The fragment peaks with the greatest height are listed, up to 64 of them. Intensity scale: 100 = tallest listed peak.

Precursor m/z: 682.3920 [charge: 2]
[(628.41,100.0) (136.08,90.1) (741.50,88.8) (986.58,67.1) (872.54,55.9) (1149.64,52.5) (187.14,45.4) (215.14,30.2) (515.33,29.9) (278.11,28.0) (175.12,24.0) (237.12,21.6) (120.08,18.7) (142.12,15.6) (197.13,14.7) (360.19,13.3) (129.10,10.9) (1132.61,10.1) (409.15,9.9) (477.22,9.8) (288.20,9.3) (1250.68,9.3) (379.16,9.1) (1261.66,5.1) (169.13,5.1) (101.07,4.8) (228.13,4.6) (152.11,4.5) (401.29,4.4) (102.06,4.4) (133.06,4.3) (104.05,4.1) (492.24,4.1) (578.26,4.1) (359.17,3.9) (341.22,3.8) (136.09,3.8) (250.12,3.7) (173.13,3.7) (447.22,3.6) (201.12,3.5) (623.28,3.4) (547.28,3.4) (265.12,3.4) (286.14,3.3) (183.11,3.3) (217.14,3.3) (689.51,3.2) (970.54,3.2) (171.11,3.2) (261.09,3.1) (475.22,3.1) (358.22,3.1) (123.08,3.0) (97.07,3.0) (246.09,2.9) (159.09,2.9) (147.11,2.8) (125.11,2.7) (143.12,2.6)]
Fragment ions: y5 at 628.41, imm(Y) at 136.08, y6 at 741.50, y8 at 986.58, y7 at 872.54, y9 at 1149.64, a2 at 187.14, b2 at 215.14, y4 at 515.33, int YN at 278.11, y1 at 175.12, int TY-CO at 237.12, b2-H2O at 197.13, b3-H2O at 360.19, y9-NH3 at 1132.61, int YNM at 409.15, y2 at 288.20, y10 at 1250.68, int TYN at 379.16, int LN at 228.13, y3 at 401.29, imm(M) at 104.05, b4 at 492.24, int NMI at 359.17, int ILN at 341.22, int YN-CO at 250.12, b5 at 623.28, int TY at 265.12, b4-NH3 at 475.22, int MIL at 358.22, int NM at 246.09
Sequences that fit:
1. LTYNMILNLLR, 0.99
Mass error: +0.1 ppm
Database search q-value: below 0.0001
Source protein: Antiviral helicase SKI2 (SKI2, P35207)
Species: Saccharomyces cerevisiae
Residues whose order the peaks leave open: none

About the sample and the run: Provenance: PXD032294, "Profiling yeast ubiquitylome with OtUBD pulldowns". In terms of species, the sample is from Saccharomyces cerevisiae. Recorded for this sample: material: whole cell lysate, affinity pulldown eluate; medium: YPD; time: mid-exponential phase. Peptides were generated by digestion with trypsin. Acquired on Q Exactive.